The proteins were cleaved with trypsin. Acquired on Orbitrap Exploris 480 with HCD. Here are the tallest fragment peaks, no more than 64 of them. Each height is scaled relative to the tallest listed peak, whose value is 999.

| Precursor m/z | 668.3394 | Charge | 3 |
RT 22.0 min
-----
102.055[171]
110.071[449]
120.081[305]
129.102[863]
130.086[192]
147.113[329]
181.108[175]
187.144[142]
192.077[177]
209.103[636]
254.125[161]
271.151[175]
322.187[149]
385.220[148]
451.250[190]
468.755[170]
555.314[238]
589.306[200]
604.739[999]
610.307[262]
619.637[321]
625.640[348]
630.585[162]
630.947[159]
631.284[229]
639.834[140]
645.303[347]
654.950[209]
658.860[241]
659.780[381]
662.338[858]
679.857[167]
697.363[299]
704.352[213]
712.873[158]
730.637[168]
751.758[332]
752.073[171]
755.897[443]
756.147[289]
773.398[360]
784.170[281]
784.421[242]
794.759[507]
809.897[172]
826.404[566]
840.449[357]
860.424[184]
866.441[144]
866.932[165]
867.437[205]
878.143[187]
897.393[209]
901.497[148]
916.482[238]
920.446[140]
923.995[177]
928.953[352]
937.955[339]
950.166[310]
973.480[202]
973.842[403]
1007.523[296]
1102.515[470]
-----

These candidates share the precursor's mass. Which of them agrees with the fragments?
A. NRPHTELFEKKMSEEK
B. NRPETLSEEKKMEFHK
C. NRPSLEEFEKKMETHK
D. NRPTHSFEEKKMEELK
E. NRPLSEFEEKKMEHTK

C: NRPSLEEFEKKMETHK.

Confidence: 99%
Explained peaks:
imm. E 102.055
imm. H 110.071
imm. F 120.081
y1-H2O 129.102
y1-NH3 130.086
y1 147.113
b2-NH3 254.125
b2 271.151
y3 385.220
y7(2+) 451.250
y9(2+) 589.306
y5 645.303
prec-H2O(3+) 662.338
b11(2+) 679.857
b6 697.363
y6 773.398
b13(2+) 809.897
b7 826.404
b14(2+) 860.424
y14(2+) 866.932
y14(2+) iso1 867.437
y7 901.497
b15-NH3(2+) 920.446
b15(2+) 928.953
b8 973.480
b9 1102.515